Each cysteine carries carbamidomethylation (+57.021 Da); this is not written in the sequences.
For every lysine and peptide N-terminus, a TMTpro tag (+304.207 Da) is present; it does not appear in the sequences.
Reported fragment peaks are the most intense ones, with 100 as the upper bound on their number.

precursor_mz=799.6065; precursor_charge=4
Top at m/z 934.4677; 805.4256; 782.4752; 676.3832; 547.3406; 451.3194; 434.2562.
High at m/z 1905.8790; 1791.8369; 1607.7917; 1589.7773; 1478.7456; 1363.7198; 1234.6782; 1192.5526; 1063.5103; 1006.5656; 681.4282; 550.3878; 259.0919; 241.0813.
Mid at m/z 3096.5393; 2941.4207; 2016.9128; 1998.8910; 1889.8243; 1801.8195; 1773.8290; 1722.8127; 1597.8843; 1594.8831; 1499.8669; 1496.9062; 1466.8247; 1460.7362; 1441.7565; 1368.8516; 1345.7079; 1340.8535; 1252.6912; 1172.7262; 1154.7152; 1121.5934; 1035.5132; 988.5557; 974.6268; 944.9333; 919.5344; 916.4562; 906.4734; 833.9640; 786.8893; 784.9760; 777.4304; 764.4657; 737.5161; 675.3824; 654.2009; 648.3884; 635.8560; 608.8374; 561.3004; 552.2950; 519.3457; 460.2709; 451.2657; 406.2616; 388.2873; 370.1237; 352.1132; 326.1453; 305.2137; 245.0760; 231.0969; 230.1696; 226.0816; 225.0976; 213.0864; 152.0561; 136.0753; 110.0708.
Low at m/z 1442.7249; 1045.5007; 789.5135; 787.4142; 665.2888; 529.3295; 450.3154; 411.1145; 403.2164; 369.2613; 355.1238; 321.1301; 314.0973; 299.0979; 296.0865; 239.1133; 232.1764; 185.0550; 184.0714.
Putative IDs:
#1 ELEEEEENS(+79.97)DEDELDSHTMVK, 0.99
Modifications: phosphorylation on S9
Molecular formula: C116[13C]14H206N27[15N]4O57PS
Calculated mass: 3194.3983 Da
Matched intensity: 80%
Cleavages seen: 20 of 20
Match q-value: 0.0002
Taxon: Mus musculus
Precursor neutral mass: 3194.397 Da
Order taken from the database: none
Fragment annotation: y1 451.3194, y2 550.3878, y3 681.4282, y4 782.4752, y5 919.5344, y5²⁺ 460.2709, y6 1006.5656, y7 1121.5934, y7²⁺ 561.3004, y8 1234.6782, y9 1363.7198, y10 1478.7456, y11 1607.7917, y12 1722.8127, y13 1889.8243, b1 434.2562, b2 547.3406, b3 676.3832, b4 805.4256, b5 934.4677, b6 1063.5103, b7 1192.5526, y4-H2O 764.4657, y5-H2O²⁺ 451.2657, y6-H2O 988.5557, y7-H2O²⁺ 552.2950, y8-H2O²⁺ 608.8374, y9-H2O 1345.7079, y10-H2O 1460.7362, y11-H2O 1589.7773, y13-H3PO4 1791.8369, y14-H3PO4 1905.8790, b2-H2O 529.3295, b4-H2O 787.4142, b5-H2O 916.4562, b6-H2O 1045.5007, a1 406.2616, a2 519.3457, a3 648.3884, a4 777.4304, a5 906.4734, a6 1035.5132, int. SH 225.0976, int. EE-CO 231.0969, int. HT 239.1133, int. EE-H2O 241.0813, int. DE 245.0760, int. EE 259.0919, int. SHT 326.1453, immonium H 110.0708, intact tag 305.2137

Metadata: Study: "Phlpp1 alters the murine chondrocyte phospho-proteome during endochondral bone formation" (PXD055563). Derived from Mus musculus. The sample: material: chondrocytes; extract: phosphopeptide enriched (Fe-NTA); fraction: 03. Protease used: trypsin. Analysis was carried out on Orbitrap Fusion Lumos.